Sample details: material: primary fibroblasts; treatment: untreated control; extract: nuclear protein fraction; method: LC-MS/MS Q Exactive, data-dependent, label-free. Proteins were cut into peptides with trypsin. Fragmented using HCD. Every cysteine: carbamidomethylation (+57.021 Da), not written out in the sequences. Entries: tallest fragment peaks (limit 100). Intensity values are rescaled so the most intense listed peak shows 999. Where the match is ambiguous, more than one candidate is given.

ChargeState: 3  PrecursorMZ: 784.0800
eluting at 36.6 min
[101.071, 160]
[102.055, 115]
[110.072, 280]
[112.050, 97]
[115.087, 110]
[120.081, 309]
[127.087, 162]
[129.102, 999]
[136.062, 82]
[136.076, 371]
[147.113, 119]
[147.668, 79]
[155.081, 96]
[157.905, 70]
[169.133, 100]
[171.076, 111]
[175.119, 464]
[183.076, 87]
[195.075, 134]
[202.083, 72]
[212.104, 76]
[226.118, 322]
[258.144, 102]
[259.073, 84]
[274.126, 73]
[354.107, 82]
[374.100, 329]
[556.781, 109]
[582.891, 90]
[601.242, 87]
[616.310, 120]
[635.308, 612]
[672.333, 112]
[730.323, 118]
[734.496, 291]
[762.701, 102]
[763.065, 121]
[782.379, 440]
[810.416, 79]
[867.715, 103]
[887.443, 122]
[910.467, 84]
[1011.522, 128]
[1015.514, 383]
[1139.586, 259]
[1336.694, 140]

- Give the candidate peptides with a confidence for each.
  KSREDLSAQPVQTKFPAYER (confidence 0.99)

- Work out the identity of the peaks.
  - y(5), 635.308
- y(1), 175.119
- y(6), 782.379
- b(9), 1015.514
- Imm-Y, 136.076
- Imm-F, 120.081
- y(9), 1139.586
- Imm-Q, 101.071
- y(8), 1011.522
- b(8), 887.443
- b(5), 616.310
- Imm-E, 102.055
- b(10)++, 556.781
- y(7), 910.467

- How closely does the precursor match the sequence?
  Calc. m/z 784.0765, error +4.4 ppm.

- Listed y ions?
  y1, y5, y6, y7, y8 and y9.